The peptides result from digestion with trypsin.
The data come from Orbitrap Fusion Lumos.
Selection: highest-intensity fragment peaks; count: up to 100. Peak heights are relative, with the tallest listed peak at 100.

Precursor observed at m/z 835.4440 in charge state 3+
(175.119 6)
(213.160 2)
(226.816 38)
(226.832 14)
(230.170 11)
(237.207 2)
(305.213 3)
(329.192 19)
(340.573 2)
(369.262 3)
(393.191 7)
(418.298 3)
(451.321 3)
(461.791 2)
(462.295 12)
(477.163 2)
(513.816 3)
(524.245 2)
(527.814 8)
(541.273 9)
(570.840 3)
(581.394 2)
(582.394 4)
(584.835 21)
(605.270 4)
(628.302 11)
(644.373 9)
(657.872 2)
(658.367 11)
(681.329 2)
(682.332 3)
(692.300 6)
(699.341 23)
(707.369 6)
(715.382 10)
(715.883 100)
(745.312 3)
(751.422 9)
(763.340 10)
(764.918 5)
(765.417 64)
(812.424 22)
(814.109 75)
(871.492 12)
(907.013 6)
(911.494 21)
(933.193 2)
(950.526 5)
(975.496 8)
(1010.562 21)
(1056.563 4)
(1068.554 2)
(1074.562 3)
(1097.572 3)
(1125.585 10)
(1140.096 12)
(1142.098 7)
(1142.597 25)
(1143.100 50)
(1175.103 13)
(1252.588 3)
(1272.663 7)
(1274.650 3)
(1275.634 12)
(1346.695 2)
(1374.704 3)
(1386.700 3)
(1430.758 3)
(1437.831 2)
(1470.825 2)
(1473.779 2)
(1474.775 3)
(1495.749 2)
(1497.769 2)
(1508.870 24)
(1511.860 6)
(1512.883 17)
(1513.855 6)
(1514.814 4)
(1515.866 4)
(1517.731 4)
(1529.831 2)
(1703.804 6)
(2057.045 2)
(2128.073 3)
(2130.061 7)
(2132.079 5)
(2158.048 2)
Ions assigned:
175.119 → y1
393.191 → y3
605.270 → y5
692.300 → y6
763.340 → y7
975.496 → y9
1074.562 → y10
369.262 → b1^2
462.295 → b3^2
527.814 → b4^2
584.835 → b5^2
658.367 → b6^2
1430.758 → b7
715.883 → b7^2
1529.831 → b8
765.417 → b8^2
871.492 → b10^2
907.013 → b11^2
950.526 → b12^2
1056.563 → b14^2
329.192 → y3-64
541.273 → y5-64
628.302 → y6-64
699.341 → y7-64
812.424 → y8-64
911.494 → y9-64
1010.562 → y10-64
1125.585 → y11-64
1272.663 → y12-64
1386.700 → y13-64
1517.731 → y14-64
1703.804 → y16-64
707.369 → b7-17^2
814.109 → parent-64^3
305.213 → cleaved tag
Putative peptide: [TMTpro]-K[TMTpro]GEMNFDVVIASPDAM[Oxidation]R
Confidence: near certain, 99%
Elemental formula: C96[13C]14H180N24[15N]4O33S2
Mass error: +1.7 ppm
Matched intensity: 59%
Bonds covered: 12 of 16
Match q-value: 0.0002
Measured neutral mass: 2503.310 Da